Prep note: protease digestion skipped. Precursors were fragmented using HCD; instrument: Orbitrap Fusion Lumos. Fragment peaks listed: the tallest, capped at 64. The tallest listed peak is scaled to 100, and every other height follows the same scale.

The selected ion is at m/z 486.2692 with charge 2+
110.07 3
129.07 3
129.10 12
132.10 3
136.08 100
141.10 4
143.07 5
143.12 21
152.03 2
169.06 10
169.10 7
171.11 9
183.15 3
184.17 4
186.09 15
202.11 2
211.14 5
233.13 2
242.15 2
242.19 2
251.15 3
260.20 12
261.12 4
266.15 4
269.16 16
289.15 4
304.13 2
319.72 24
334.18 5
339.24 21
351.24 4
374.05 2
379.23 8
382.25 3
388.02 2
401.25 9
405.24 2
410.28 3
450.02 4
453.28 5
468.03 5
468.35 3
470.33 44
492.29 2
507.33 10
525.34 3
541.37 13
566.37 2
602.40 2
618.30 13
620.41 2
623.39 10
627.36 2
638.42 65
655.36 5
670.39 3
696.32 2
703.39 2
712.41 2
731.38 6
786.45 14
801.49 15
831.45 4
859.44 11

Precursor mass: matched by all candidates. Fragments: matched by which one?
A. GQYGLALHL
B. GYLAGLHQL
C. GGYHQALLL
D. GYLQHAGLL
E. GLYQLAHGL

Answer: A (GQYGLALHL). b and y ions that find a matching peak: 8 for A, 2 for B, 1 for C, 2 for D and 3 for E.

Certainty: very strong
Explained peaks: 110.07 [immonium H]; 132.10 [y1]; 136.08 [immonium Y]; 169.06 [b2-NH3]; 186.09 [b2]; 242.15 [int(GLA)]; 251.15 [y2-H2O]; 269.16 [y2]; 382.25 [y3]; 453.28 [y4]; 566.37 [y5]; 623.39 [y6]; 786.45 [y7]
Further peaks fit a co-eluting peptide: GLYPAPLKI, 2+, precursor 486.30. Ions: 171.11 [b2]; 260.20 [y2]; 334.18 [b3]; 470.33 [y4]; 541.37 [y5]; 638.42 [y6]; 801.49 [y7]